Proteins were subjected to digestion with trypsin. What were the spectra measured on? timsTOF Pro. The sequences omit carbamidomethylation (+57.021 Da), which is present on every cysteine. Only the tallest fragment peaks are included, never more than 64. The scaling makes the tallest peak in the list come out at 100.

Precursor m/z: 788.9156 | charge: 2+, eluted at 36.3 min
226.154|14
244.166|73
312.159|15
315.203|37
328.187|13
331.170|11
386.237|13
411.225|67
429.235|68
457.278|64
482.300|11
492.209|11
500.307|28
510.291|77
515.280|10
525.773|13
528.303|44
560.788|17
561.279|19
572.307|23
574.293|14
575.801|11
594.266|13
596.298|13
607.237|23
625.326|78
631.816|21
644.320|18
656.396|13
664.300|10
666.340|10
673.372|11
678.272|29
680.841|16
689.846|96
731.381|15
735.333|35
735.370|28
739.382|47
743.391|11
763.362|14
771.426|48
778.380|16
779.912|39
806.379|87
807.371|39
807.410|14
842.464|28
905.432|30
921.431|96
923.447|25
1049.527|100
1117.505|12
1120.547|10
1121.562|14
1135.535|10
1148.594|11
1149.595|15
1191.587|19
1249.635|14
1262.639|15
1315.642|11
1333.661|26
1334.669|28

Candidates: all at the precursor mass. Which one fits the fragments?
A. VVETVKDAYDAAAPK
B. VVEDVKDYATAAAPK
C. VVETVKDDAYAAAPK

Option A, VVETVKDAYDAAAPK. Count the b and y ions that match: 26 for A, 16 for B and 23 for C.

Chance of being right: 0.99
Assigned peaks: 226.154 y2-H2O+, 244.166 y2+, 315.203 y3+, 328.187 b3+, 386.237 y4+, 411.225 b4-H2O+, 429.235 b4+, 457.278 y5+, 500.307 a5+, 510.291 b5-H2O+, 528.303 b5+, 560.788 b10++, 572.307 y6+, 596.298 b11++, 625.326 y12++, 631.816 b12++, 656.396 b6+, 680.841 y13-H2O++, 689.846 y13++, 735.370 y7+, 739.382 y14++, 771.426 b7+, 779.912 precursor-H2O++, 842.464 b8+, 921.431 y9+, 1049.527 y10+, 1120.547 b10+, 1148.594 y11+, 1149.595 y11+ isotope, 1191.587 b11+, 1249.635 y12+, 1262.639 b12+, 1315.642 b13-H2O+, 1333.661 b13+, 1334.669 b13+ isotope